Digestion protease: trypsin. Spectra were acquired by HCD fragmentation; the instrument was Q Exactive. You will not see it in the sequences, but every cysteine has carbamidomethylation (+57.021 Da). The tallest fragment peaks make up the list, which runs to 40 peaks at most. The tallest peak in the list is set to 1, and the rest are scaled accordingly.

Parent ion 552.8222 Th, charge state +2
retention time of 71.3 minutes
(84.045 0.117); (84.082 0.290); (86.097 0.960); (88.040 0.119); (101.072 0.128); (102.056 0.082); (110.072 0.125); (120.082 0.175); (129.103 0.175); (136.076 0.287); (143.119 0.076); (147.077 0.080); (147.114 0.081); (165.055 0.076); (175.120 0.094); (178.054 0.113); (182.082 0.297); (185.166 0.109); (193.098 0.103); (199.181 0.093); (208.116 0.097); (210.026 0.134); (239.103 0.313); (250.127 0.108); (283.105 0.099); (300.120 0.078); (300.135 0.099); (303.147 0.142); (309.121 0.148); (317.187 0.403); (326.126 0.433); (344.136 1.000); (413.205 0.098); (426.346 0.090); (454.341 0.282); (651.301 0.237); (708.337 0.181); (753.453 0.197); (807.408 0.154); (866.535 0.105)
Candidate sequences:
1) KLVIPSDLGY, 75%
Observed mass: 1103.630 Da
Fragment ions:
immonium L/I: 86.097
y2: 239.103
y1: 182.082
immonium K-NH3: 84.082
immonium Y: 136.076
b4: 454.341
y6: 651.301
b7: 753.453
immonium D: 88.040
b8: 866.535
int. IPSD: 413.205
a4: 426.346
int. PSD: 300.120